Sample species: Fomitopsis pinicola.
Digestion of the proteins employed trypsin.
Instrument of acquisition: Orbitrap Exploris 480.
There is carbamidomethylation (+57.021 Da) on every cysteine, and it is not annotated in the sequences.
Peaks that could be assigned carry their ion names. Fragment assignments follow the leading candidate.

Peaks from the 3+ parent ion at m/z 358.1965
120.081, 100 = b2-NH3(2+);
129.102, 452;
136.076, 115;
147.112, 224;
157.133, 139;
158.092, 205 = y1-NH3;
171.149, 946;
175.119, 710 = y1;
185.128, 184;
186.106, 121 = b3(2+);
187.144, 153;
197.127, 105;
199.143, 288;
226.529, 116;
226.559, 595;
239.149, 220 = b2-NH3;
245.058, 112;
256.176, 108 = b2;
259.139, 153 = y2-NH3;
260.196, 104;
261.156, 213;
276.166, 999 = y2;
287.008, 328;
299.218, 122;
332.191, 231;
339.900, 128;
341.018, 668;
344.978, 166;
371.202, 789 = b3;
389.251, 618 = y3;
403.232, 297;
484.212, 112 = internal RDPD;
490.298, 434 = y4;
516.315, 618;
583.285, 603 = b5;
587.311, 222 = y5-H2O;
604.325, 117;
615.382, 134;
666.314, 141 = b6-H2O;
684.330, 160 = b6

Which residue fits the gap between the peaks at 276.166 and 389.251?
The residue matching the gap of 113.085 is leucine or isoleucine (L/I), residue mass 113.084.

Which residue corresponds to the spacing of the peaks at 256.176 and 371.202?
The match is aspartate (D): gap 115.026, residue mass 115.027.

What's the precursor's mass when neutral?
Applying (m/z − 1.00728) × 3 yields 1071.568 Da.

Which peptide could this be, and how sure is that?
VRDPDTLTR (99%)

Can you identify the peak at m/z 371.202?
The ion b3 accounts for m/z 371.202: the first 3 residues (VRD), charge 1+.

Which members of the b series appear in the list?
b2, b3, b5 and b6.

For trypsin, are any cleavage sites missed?
1; cleavage was missed after R2.

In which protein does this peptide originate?
cysteine--tRNA ligase (DAEQUDRAFT_723790, A0A165S9W7, Daedalea quercina), residues 255 to 263; the same sequence is also encoded elsewhere (other genes: 1).